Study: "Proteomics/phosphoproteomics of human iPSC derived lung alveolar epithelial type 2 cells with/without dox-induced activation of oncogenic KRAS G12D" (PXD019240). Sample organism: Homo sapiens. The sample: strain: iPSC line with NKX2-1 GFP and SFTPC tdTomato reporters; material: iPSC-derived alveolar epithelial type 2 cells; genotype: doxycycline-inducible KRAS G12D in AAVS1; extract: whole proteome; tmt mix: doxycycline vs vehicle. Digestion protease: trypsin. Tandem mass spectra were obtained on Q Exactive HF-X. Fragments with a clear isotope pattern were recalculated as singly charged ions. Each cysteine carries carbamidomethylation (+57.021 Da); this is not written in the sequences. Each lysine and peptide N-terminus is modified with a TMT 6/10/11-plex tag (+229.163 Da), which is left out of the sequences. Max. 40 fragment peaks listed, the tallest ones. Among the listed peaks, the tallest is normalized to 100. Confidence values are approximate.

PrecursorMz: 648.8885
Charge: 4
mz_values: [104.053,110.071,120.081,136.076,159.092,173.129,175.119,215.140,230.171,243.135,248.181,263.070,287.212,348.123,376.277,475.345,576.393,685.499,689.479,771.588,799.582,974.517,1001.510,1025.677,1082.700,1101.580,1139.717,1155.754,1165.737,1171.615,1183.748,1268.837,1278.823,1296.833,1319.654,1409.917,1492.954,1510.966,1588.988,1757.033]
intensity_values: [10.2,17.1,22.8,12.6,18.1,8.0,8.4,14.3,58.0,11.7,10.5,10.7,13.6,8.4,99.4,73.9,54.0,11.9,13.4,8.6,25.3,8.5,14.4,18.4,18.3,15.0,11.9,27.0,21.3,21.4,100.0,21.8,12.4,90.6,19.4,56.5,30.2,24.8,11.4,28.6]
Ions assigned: 104.05 -> M immonium | 215.14 -> int(TI) | 230.17 -> whole tag | 263.07 -> int(DM(+15.99)) | 348.12 -> int(TMD) | 376.28 -> y1 | 475.35 -> y2 | 576.39 -> y3 | 689.48 -> y4 | 771.59 -> a3 | 799.58 -> b3 | 1025.68 -> b5 | 1082.70 -> b6 | 1155.75 -> a7 | 1165.74 -> b7-H2O | 1183.75 -> b7 | 1268.84 -> a8 | 1278.82 -> b8-H2O | 1296.83 -> b8 | 1409.92 -> b9 | 1492.95 -> b10-H2O | 1510.97 -> b10 | 1757.03 -> b12
Best candidate: VKIPEGTILTMDM(+15.99)LTVK
Conf.: likely
Alternatives: VKIPEGTILTM(+15.99)DMLTVK [unlikely]
The peaks do not settle the modification site.
Source protein: N-acetylneuraminate-9-phosphate synthase (NANS, Q9NR45) | Protein positions: 299-315 | Precursor neutral mass: 2591.525 Da